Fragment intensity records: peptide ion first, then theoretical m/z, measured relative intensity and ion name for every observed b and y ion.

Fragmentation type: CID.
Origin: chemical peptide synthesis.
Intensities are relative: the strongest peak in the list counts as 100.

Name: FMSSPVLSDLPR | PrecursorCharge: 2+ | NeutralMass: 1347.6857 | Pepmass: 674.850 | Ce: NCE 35
[272.172, 25] <y2>
[279.116, 20] <b2>
[366.148, 5] <b3>
[385.256, 17] <y3>
[400.237, 1] <y7 2+>
[448.764, 12] <y8 2+>
[453.180, 9] <b4>
[492.280, 7] <y9 2+>
[500.283, 12] <y4>
[535.796, 11] <y10 2+>
[587.315, 35] <y5>
[601.316, 7] <y11 2+>
[649.301, 6] <b6>
[700.399, 19] <y6>
[762.385, 11] <b7>
[799.467, 6] <y7>
[849.417, 4] <b8>
[896.520, 100] <y8>
[964.444, 9] <b9>
[983.552, 19] <y9>
[1070.584, 89] <y10>
[1077.529, 11] <b10>
[1201.625, 4] <y11>
END

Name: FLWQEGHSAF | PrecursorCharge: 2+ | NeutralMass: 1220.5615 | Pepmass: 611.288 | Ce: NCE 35
[261.160, 9] <b2>
[324.155, 1] <y3>
[388.172, 1] <y7 2+>
[447.239, 7] <b3>
[449.714, 1] <b7 2+>
[461.214, 2] <y4>
[481.212, 22] <y8 2+>
[493.230, 5] <b8 2+>
[518.236, 13] <y5>
[528.749, 100] <b9 2+>
[537.754, 13] <y9 2+>
[575.298, 5] <b4>
[647.278, 9] <y6>
[704.340, 6] <b5>
[761.362, 1] <b6>
[775.337, 9] <y7>
[898.421, 4] <b7>
[961.416, 30] <y8>
[985.453, 3] <b8>
[1056.490, 28] <b9>
[1074.500, 2] <y9>
END

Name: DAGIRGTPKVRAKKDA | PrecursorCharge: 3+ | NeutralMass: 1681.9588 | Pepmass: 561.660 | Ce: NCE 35
[187.071, 4] <b2>
[205.082, 2] <y2>
[244.093, 4] <b3>
[333.177, 4] <y3>
[394.243, 2] <y7 2+>
[461.272, 2] <y4>
[498.285, 5] <b10 2+>
[506.817, 6] <y9 2+>
[513.278, 2] <b5>
[532.309, 100] <y5>
[570.299, 1] <b6>
[576.336, 4] <b11 2+>
[585.851, 4] <y11 2+>
[611.854, 2] <b12 2+>
[663.902, 6] <y12 2+>
[671.347, 7] <b7>
[675.902, 35] <b13 2+>
[688.410, 4] <y6>
[720.444, 6] <y13 2+>
[739.949, 36] <b14 2+>
[748.955, 11] <y14 2+>
[768.400, 1] <b8>
[787.478, 4] <y7>
[797.463, 6] <b15 2+>
[896.495, 1] <b9>
END

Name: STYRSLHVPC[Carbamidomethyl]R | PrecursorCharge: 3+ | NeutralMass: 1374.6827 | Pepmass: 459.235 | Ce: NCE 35
[175.119, 2] <y1>
[216.605, 6] <y3 2+>
[266.139, 3] <y4 2+>
[335.150, 8] <y2>
[391.211, 2] <y6 2+>
[423.217, 71] <b7 2+>
[432.202, 100] <y3>
[434.727, 4] <y7 2+>
[472.751, 37] <b8 2+>
[531.271, 23] <y4>
[594.309, 12] <y9 2+>
[595.283, 3] <b5>
[601.293, 1] <b10 2+>
[644.833, 2] <y10 2+>
[668.330, 3] <y5>
[708.367, 11] <b6>
[845.426, 10] <b7>
[944.495, 2] <b8>
END

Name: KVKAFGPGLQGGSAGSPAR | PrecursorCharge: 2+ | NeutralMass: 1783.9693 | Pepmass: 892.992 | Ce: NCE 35
[343.209, 4] <y3>
[356.266, 4] <b3>
[427.303, 3] <b4>
[430.241, 3] <y4>
[487.262, 5] <y5>
[558.299, 5] <y6>
[574.371, 10] <b5>
[577.799, 4] <y13 2+>
[606.310, 2] <y14 2+>
[614.346, 2] <b13 2+>
[631.393, 12] <b6>
[645.331, 3] <y7>
[679.844, 4] <y15 2+>
[702.353, 6] <y8>
[715.363, 2] <y16 2+>
[728.445, 1] <b7>
[759.374, 28] <y9>
[770.418, 9] <b17 2+>
[779.410, 87] <y17 2+>
[785.467, 4] <b8>
[828.944, 33] <y18 2+>
[898.551, 7] <b9>
[1000.517, 10] <y11>
[1026.609, 12] <b10>
[1057.538, 7] <y12>
[1083.631, 3] <b11>
[1140.652, 2] <b12>
[1154.591, 69] <y13>
[1211.613, 100] <y14>
[1227.684, 3] <b13>
[1298.722, 4] <b14>
[1355.743, 2] <b15>
[1358.681, 55] <y15>
[1429.718, 37] <y16>
[1442.775, 7] <b16>
[1557.813, 4] <y17>
[1610.865, 4] <b18>
END

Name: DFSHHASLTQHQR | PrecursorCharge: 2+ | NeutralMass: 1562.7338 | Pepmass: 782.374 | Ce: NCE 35
[303.178, 5] <y2>
[440.236, 11] <y3>
[470.752, 2] <y8 2+>
[487.194, 9] <b4>
[539.281, 10] <y9 2+>
[568.295, 8] <y4>
[607.810, 32] <y10 2+>
[624.253, 28] <b5>
[651.327, 22] <y11 2+>
[669.343, 24] <y5>
[695.290, 27] <b6>
[724.861, 100] <y12 2+>
[869.459, 52] <y7>
[895.406, 7] <b8>
[940.496, 80] <y8>
[996.453, 2] <b9>
[1077.555, 58] <y9>
[1124.512, 5] <b10>
[1214.614, 2] <y10>
[1261.571, 6] <b11>
[1389.629, 8] <b12>
END